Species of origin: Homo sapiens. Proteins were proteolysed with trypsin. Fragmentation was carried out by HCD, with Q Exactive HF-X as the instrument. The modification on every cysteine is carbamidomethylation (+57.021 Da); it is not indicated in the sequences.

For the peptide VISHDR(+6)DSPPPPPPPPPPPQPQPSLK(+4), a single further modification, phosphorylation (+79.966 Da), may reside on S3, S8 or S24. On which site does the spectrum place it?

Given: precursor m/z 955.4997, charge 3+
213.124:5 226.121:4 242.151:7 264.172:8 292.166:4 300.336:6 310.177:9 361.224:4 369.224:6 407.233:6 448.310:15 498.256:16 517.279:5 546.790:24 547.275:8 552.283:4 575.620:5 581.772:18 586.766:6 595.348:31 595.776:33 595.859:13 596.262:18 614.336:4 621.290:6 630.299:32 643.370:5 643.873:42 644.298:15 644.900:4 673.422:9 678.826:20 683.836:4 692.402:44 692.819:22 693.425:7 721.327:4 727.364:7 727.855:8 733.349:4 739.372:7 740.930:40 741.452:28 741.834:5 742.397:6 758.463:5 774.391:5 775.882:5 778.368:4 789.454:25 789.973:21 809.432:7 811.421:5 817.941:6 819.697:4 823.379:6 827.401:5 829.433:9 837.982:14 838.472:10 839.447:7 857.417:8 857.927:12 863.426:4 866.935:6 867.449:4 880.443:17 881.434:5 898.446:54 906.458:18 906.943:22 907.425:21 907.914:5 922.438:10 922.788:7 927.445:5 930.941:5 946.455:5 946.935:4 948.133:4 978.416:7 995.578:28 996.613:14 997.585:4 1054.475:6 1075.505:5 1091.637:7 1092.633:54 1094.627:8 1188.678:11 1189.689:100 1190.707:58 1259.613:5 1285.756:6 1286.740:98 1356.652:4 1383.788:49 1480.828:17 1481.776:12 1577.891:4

Evidence: b5 at 552.283 and b7 at 829.433. Fits S8. Does not fit S3. The signal assigned to y10 at 1092.633, y11 at 1189.689 and y12 at 1286.740 is compatible with S8 and not with S24. S8 is the site: VISHDR(+6)DS(ph)PPPPPPPPPPPQPQPSLK(+4).

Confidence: fairly high
Could also be: VIS(ph)HDR(+6)DSPPPPPPPPPPPQPQPSLK(+4) | very low
Assignments (top candidate): y11 at 1189.689; y12 at 1286.740; y10 at 1092.633; b8-H3PO4 at 898.446; y13 at 1383.788; y13^2 at 692.402; y12^2 at 643.873; y14^2 at 740.930; b10^2 at 595.776; y11^2 at 595.348; y9 at 995.578; y15^2 at 789.454; b10-H3PO4^2 at 546.790; b12^2 at 692.819; y14 at 1480.828; b9-H3PO4^2 at 498.256; y4 at 448.310; b11^2 at 644.298; y16^2 at 837.982; y6 at 673.422; b7 at 829.433; b8-H2O at 978.416; b10-H2O^2 at 586.766; internal-PPPPQ at 517.279; b7-H2O at 811.421; y15 at 1577.891; internal-PPP at 292.166; b5 at 552.283; internal-PQ at 226.121